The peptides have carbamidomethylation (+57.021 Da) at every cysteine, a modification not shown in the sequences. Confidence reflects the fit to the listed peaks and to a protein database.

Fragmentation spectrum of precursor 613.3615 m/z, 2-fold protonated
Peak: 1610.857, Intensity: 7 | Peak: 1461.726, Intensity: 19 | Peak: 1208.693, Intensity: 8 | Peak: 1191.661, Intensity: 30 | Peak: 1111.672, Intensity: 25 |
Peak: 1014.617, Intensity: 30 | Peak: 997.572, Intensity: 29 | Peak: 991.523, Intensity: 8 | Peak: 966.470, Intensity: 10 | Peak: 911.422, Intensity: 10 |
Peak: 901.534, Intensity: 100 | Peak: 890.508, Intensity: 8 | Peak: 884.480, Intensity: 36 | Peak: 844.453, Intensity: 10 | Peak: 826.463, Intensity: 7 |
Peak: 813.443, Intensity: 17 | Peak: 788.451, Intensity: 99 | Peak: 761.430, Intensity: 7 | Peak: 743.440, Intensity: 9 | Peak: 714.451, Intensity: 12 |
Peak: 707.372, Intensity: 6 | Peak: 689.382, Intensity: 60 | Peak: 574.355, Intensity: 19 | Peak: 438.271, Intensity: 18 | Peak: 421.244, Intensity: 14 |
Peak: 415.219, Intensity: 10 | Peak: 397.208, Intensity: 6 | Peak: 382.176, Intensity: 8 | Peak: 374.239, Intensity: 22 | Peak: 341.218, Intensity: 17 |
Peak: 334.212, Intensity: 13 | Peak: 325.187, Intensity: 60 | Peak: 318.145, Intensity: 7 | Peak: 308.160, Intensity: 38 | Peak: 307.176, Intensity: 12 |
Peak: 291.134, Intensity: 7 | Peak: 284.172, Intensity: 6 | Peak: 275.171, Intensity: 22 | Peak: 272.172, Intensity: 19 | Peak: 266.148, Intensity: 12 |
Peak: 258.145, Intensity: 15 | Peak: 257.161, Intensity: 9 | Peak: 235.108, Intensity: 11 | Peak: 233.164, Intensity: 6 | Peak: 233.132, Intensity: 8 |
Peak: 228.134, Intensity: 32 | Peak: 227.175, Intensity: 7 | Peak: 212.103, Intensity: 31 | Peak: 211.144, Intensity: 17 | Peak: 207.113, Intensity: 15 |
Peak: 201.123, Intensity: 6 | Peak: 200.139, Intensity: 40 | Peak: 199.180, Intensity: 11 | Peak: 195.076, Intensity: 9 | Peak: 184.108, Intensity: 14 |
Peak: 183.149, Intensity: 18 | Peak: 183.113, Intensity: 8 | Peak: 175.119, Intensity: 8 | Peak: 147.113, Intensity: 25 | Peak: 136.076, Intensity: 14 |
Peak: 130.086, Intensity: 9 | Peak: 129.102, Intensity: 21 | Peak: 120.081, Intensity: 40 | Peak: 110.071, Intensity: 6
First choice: NPLLVDSIVQK
How sure: confident, 99%
Elemental formula: C55H96N14O17 | Matched intensity: 66% | Bond coverage: 9 of 10 | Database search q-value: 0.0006 | Protein match: rRNA adenine N(6)-methyltransferase (LOC104249810, A0A1U7YZQ7) | Protein positions: 41-51 | Order not fixed by the main ion series: S7-I8
Fragment annotation: 129.102 [y1-H2O] | 130.086 [y1-NH3] | 147.113 [y1] | 183.113 [internal SI-H2O] | 183.149 [internal PL-CO] | 184.108 [a2] | 195.076 [b2-NH3] | 199.180 [internal LL-CO] | 200.139 [internal VQ-CO] | 201.123 [internal SI] | 211.144 [internal PL] | 212.103 [b2] | 227.175 [internal LL] | 228.134 [internal VQ] | 257.161 [y2-H2O] | 258.145 [y2-NH3] | 275.171 [y2] | 307.176 [b3-H2O] | 308.160 [b3-NH3] | 325.187 [b3] | 341.218 [internal IVQ] | 374.239 [y3] | 415.219 [internal LVDS] | 421.244 [b4-NH3] | 438.271 [b4] | 574.355 [y5] | 689.382 [y6] | 788.451 [y7] | 901.534 [y8] | 1014.617 [y9] | 1111.672 [y10]

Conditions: The sample originates from Nicotiana benthamiana. Peptides were generated by digestion with trypsin. Charge deconvolution was applied to those fragments whose charge was readable.